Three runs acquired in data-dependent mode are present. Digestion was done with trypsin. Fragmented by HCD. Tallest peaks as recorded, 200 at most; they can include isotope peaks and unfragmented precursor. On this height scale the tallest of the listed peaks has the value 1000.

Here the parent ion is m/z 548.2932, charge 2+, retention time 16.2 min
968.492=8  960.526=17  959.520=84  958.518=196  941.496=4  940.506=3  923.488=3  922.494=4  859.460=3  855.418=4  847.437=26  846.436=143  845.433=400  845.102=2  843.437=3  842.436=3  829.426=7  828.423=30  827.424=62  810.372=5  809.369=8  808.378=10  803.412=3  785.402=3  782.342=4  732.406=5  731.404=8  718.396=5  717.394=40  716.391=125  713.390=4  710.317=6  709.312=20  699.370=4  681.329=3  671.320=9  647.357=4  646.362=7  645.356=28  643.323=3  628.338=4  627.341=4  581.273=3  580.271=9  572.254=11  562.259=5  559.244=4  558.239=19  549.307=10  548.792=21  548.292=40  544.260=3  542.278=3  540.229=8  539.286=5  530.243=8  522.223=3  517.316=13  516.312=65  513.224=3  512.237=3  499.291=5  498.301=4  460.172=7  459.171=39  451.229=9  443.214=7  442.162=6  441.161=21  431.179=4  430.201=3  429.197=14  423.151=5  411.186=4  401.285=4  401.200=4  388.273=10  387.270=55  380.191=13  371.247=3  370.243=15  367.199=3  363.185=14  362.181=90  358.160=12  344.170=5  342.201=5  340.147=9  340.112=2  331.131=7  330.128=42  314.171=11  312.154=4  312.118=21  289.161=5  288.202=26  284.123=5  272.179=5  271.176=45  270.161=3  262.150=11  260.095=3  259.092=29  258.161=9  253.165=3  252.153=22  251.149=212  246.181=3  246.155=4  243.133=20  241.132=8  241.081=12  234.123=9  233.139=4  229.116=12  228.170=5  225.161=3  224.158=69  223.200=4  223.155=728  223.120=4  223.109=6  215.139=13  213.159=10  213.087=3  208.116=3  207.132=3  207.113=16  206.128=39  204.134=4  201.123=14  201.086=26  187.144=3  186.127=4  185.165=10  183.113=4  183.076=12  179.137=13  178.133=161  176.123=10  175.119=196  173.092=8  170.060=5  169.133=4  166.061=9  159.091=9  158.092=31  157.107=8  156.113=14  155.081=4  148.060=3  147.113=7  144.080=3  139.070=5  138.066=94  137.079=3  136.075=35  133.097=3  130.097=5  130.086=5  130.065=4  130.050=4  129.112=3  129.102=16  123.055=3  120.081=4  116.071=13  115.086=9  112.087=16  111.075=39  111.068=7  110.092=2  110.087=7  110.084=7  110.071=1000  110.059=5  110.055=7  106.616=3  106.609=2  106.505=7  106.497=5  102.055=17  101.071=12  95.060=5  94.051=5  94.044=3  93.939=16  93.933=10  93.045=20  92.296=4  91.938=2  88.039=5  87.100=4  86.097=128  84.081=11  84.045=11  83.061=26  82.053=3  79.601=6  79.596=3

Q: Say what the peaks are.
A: E-H2O immonium at 84.045, L/I immonium at 86.097, L/I immonium 13C at 87.100, E immonium at 102.055, H immonium at 110.071, R-NH3 immonium at 112.087, R immonium at 129.112, y1-H2O at 157.107, y1-NH3 at 158.092, int. EA-CO at 173.092, y1 at 175.119, y1 13C at 176.123, int. EA-H2O at 183.076, int. VL-CO at 185.165, int. EA at 201.086, int. EV-CO at 201.123, int. VL at 213.159, int. IE-CO at 215.139, a2 at 223.155, a2 13C at 224.158, a2 13C2 at 225.161, int. EV at 229.116, b2-H2O at 233.139, int. EE-H2O at 241.081, int. IE at 243.133, b2 at 251.149, b2 13C at 252.153, int. EE at 259.092, int. EE 13C at 260.095, y2-NH3 at 271.176, y2-NH3 13C at 272.179, y2 at 288.202, int. EAE-H2O at 312.118, int. IEA at 314.171, int. EAE at 330.128, int. EAE 13C at 331.131, int. EEV-H2O at 340.147, int. EVL at 342.201, int. EEV at 358.160, b3-H2O at 362.181, b3-H2O 13C at 363.185, y3-NH3 at 370.243, y3-NH3 13C at 371.247, b3 at 380.191, y3 at 387.270, y3 13C at 388.273, int. AEEV at 429.197, int. AEEV 13C at 430.201, int. IEAE at 443.214, b4 at 451.229, int. EAEE at 459.171, int. EAEE 13C at 460.172, y4-H2O at 498.301, y4-NH3 at 499.291, y4 at 516.312, y4 13C at 517.316, parent-H2O²⁺ at 539.286, parent²⁺ at 548.292, parent²⁺ 13C at 548.792, b5-H2O at 562.259, b5 at 580.271, b5 13C at 581.273, y5-H2O at 627.341, y5 at 645.356, y5 13C at 646.362, y6-NH3 at 699.370, b6 at 709.312, b6 13C at 710.317, y6 at 716.391, y6 13C at 717.394, y6 13C2 at 718.396, b7 at 808.378, y7-H2O at 827.424, y7-H2O 13C at 828.423, y7-H2O 13C2 at 829.426, y7 at 845.433, y7 13C at 846.436, y7 13C2 at 847.437, y8-H2O at 940.506, y8-NH3 at 941.496, y8 at 958.518, y8 13C at 959.520, y8 13C2 at 960.526

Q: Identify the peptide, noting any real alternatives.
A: HIEAEEVLR - near certain

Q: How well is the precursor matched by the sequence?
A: Calculation gives m/z 548.2933, hence an error of -0.2 ppm.

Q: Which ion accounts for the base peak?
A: What appears at m/z 110.071 is H immonium, namely the immonium ion of histidine.

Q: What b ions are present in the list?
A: b2, b3, b4, b5, b6 and b7.

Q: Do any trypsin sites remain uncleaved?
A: Missed cleavages: none.